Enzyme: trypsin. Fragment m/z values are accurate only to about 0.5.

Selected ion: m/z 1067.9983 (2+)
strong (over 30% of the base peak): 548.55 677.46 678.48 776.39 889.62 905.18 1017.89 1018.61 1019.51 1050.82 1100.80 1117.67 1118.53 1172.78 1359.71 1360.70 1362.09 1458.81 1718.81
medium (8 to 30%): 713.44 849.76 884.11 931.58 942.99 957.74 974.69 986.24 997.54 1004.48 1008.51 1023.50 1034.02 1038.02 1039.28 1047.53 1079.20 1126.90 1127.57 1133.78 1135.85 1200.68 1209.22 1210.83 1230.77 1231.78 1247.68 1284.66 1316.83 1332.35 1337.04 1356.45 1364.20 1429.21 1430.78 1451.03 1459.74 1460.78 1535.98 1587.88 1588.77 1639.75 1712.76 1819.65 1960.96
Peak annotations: y4 (548.55), y5 +E (677.46), y7 +LV (889.62), y8 +E (1018.61), y9 +V (1117.67), y10 +L (1230.77), b7 (776.39), b13 (1458.81), b14 +E (1587.88), b17 +MEI (1960.96), a13 (1430.78), b12 or y11 (1359.71), b15 or y14 (1718.81), y5 isotope (678.48), y8 isotope (1019.51), y9 isotope (1118.53), y10 isotope (1231.78), b13 isotope (1459.74), b14 isotope (1588.77)
Putative IDs:
- ADMVDDEELVELVEMEIR: secure, 99%
Formula: C89H147N21O35S2; Theoretical neutral mass: 2133.9810 Da; Intensity explained: 40%; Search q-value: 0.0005; Observed mass: 2133.982 Da